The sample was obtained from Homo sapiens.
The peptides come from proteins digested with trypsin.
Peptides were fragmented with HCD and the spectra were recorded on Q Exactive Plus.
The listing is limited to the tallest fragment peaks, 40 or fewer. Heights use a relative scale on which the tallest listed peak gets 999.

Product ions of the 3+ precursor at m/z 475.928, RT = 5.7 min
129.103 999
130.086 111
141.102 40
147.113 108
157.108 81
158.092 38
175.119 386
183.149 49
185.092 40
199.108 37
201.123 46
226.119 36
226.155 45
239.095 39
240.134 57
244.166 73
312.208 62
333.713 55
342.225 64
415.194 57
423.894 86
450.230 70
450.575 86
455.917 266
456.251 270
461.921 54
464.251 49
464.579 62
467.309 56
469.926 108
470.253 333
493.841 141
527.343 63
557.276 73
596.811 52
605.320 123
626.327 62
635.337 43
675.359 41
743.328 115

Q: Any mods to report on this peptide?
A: No modification to report.

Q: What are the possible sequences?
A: REEVNDRPVRR (0.99)

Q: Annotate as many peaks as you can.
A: 175.119 y1 | 527.343 y4 | 342.225 y5 2+ | 635.337 y10 2+ | 423.894 y10 3+ | 415.194 b3 | 743.328 b6 | 626.327 b10 2+ | 157.108 y1-H2O | 158.092 y1-NH3 | 333.713 y5-NH3 2+ | 469.926 parent-H2O 3+ | 470.253 parent-NH3 3+